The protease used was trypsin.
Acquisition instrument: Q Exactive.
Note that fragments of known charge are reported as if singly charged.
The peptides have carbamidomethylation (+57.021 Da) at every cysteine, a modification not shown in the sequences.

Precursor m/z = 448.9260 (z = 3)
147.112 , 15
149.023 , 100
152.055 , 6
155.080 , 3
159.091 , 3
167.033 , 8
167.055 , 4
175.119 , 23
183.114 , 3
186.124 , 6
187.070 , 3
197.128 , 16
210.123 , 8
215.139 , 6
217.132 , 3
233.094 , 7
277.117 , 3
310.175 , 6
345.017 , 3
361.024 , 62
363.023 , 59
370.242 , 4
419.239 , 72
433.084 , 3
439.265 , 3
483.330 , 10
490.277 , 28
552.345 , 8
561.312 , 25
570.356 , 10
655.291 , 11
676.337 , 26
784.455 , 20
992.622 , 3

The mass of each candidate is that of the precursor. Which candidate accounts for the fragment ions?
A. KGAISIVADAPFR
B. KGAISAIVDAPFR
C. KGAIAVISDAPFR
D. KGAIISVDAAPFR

The answer is D. b and y ions matched to peaks: 8 for A, 6 for B, 6 for C and 11 for D.

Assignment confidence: 0.99
Ion assignments: 175.119: y1, 419.239: y3, 210.123: y3^2, 490.277: y4, 561.312: y5, 676.337: y6, 186.124: b2, 370.242: b4, 483.330: b5, 570.356: b6, 784.455: b8, 552.345: b6-H2O, 187.070: int. DA